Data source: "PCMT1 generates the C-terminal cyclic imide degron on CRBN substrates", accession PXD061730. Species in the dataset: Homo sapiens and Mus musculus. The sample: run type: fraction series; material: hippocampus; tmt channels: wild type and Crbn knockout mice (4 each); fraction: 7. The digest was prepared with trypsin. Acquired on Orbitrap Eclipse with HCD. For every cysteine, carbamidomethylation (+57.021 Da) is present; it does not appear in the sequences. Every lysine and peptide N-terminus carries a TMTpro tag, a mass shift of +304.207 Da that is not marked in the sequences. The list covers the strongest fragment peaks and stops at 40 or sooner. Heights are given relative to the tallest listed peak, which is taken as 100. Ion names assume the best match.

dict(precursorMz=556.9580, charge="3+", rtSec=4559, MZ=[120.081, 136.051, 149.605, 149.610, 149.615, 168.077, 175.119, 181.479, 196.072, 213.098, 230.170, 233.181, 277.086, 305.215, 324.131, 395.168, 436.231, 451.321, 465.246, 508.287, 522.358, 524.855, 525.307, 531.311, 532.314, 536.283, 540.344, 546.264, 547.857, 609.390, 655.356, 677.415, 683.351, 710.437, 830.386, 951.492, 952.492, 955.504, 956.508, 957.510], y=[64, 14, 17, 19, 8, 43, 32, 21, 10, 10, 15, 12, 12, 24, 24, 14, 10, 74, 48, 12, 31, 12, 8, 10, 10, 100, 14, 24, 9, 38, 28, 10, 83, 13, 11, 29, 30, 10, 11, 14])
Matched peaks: 120.081 -> immonium F | 277.086 -> int(M[+15.9949]E) | 305.215 -> tag ion | 451.321 -> y1 | 465.246 -> b1 | 508.287 -> a2 | 522.358 -> y2 | 536.283 -> b2 | 609.390 -> y3 | 655.356 -> a3 | 683.351 -> b3 | 710.437 -> y4 | 830.386 -> b4
Best match: CAFM[+15.9949]ETSAK
Certainty: 99%
PTMs: oxidation on M4; Elemental formula: C59[13C]14H119N13[15N]4O22S2; Calculated monoisotopic mass: 1667.8508 Da; Mass error: +0.8 ppm; Backbone bonds with an ion: 8 of 8; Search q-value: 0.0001; Measured neutral mass: 1667.852 Da